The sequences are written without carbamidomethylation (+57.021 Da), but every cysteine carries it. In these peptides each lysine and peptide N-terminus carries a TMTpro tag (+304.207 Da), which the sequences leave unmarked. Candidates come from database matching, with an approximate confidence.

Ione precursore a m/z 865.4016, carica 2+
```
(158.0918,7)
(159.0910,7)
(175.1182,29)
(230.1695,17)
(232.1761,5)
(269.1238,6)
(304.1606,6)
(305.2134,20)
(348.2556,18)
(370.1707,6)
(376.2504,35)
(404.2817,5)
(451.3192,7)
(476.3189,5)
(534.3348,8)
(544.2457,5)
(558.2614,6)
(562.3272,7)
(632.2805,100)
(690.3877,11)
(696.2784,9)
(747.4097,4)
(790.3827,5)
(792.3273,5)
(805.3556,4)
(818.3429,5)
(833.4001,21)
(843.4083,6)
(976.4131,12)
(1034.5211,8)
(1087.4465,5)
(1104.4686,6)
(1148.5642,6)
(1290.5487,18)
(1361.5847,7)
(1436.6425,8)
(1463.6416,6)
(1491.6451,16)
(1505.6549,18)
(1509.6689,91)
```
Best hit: AWQGTADGGM(+15.99)MER, probability 0.50; alternatively AWQGTADGGMM(+15.99)ER, probability 0.50
Protein match: Scaffold attachment factor B1 (Safb, D3YXK2)
Position in protein: 854-866
Species: Mus musculus
Peak annotations, taking the likeliest candidate: 158.0918 (y1-NH3); 159.0910 (imm. W); 175.1182 (y1); 304.1606 (y2); 305.2134 (intact tag); 348.2556 (a1); 376.2504 (b1); 534.3348 (a2); 562.3272 (b2); 632.2805 (y6-CH4SO); 690.3877 (b3); 696.2784 (y6); 747.4097 (b4); 818.3429 (y8-CH4SO); 833.4001 (prec-CH4SO^2+); 976.4131 (y10-CH4SO); 1034.5211 (b7); 1104.4686 (y11-CH4SO); 1148.5642 (b9); 1290.5487 (y12-CH4SO)

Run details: The sample is from Mus musculus. The sample: material: chondrocytes; extract: total protein (unenriched); fraction: 10. Proteins were cut into peptides with trypsin. Source instrument: Orbitrap Fusion Lumos.